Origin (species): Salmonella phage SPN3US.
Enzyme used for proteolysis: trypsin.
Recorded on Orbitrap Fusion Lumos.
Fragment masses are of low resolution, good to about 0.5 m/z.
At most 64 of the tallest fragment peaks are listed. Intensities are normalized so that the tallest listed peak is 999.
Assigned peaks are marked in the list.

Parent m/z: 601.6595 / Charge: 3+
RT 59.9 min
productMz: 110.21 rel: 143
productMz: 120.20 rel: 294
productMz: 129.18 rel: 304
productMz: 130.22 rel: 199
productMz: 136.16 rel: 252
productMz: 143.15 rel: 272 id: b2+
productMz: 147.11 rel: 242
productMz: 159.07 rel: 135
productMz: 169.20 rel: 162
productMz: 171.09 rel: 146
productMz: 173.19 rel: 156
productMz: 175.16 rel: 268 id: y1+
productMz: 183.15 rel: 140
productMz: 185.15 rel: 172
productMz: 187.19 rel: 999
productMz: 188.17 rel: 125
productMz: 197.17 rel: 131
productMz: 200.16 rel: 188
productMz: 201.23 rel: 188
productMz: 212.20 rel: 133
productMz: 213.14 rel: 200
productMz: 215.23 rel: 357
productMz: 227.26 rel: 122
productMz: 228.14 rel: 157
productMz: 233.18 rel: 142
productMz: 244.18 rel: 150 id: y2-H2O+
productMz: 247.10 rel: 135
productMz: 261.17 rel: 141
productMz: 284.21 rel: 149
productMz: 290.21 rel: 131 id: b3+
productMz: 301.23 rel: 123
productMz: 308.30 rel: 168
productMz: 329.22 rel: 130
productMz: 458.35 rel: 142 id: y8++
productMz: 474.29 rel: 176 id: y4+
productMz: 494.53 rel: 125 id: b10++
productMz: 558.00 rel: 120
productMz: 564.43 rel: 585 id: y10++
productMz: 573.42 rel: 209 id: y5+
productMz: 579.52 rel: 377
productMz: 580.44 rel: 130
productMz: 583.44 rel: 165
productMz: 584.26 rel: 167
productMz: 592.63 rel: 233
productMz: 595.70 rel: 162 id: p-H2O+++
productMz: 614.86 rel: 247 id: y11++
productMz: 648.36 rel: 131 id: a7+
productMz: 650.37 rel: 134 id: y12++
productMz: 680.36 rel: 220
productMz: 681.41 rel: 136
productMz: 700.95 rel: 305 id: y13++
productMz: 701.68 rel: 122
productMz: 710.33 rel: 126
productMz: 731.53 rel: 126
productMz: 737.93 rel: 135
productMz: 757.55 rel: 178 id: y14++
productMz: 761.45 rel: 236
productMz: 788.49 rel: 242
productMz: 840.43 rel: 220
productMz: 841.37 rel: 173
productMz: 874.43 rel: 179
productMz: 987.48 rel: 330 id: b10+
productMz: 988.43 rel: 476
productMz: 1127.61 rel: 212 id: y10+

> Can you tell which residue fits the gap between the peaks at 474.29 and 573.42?
Observed 99.13, residue mass 99.07, matched to valine (V).

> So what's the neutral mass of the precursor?
The calculation (m/z − 1.00728) × 3 returns 1801.957 Da.

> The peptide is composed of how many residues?
Number of residues: 17.

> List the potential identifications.
AAM(ox)LTATPDVDKVVLSR, secure